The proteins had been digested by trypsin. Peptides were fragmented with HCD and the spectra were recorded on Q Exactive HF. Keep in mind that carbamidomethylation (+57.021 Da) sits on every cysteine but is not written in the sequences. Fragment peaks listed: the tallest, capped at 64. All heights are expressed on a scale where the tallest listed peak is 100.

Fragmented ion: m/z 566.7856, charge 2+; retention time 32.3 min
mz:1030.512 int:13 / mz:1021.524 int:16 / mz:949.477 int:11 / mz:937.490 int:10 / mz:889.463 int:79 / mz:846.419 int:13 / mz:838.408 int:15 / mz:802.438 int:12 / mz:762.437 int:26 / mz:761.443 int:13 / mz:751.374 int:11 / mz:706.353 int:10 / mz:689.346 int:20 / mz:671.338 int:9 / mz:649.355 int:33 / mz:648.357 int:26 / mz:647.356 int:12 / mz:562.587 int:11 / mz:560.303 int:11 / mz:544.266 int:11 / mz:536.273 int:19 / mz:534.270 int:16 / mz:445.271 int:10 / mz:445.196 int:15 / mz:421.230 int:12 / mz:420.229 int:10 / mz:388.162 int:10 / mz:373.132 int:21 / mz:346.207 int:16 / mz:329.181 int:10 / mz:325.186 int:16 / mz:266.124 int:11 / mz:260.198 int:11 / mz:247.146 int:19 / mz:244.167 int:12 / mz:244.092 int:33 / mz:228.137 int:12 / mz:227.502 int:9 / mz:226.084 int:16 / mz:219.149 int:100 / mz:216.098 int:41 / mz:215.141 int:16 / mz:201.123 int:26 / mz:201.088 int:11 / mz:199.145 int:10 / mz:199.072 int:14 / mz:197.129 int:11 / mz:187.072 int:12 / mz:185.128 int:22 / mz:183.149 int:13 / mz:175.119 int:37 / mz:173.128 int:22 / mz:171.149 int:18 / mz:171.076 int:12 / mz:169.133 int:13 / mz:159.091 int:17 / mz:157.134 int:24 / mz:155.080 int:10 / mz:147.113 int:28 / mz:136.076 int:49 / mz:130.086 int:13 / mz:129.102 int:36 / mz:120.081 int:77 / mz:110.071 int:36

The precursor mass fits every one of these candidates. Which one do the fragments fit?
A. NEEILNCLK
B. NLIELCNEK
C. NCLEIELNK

Answer: A (NEEILNCLK). The b and y ions that match come to 8 for A, 2 for B and 2 for C.

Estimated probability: 0.99
Fragment annotation: 147.113 -> y1 +K | 260.198 -> y2 +L | 420.229 -> y3 +C | 534.270 -> y4 +N | 647.356 -> y5 +L | 889.463 -> y7 +EI | 244.092 -> b2 +NE | 373.132 -> b3 +E | 129.102 -> y1-18 | 130.086 -> y1-17 | 226.084 -> b2-18 | 216.098 -> a2 | 388.162 -> internal LNC